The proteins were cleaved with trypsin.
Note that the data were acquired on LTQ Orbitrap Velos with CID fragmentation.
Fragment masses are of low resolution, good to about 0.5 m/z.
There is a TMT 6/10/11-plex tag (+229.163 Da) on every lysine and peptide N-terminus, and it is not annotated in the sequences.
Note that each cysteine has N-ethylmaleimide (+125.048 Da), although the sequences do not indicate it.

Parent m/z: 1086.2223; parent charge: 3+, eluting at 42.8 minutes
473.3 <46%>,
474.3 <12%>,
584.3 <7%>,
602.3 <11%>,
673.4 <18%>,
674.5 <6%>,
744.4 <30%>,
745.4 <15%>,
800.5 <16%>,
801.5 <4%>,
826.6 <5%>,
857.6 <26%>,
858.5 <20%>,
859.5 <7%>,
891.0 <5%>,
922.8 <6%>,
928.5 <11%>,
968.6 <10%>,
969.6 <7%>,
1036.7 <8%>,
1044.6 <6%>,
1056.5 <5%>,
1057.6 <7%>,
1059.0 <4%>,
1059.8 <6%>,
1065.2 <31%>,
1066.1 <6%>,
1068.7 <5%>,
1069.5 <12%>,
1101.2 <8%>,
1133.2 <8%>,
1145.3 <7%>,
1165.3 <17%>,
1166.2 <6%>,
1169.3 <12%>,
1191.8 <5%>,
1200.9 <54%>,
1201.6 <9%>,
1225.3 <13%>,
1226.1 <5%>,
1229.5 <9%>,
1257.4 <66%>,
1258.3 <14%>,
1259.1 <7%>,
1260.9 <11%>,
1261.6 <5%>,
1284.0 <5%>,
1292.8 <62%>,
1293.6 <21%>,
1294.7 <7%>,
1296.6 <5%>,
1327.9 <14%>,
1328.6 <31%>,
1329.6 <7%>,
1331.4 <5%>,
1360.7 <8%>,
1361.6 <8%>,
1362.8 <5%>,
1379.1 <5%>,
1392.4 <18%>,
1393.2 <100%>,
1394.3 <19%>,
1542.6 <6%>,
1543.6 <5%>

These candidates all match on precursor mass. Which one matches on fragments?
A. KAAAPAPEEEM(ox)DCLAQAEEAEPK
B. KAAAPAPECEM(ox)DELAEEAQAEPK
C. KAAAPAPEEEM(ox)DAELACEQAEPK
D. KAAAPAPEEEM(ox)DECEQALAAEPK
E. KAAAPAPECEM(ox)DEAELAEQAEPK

D, sequence KAAAPAPEEEM(ox)DECEQALAAEPK.

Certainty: 99%
Annotation:
ion	m/z
y2	473.3
y2 isotope	474.3
y3-H2O	584.3
y3	602.3
y4	673.4
y4 isotope	674.5
y5	744.4
y5 isotope	745.4
b4 or b11(2+)	800.5
y6	857.6
y7	928.5
b6	968.6
b6 isotope	969.6
b14(2+)	1036.7
y8	1056.5
b15(2+)	1101.2
b16(2+)	1165.3
b17(2+)	1200.9
y19(2+)	1229.5
b18(2+)	1257.4
b19(2+)	1292.8
b20(2+)	1328.6
b21(2+)	1392.4
y11	1542.6
y11 isotope	1543.6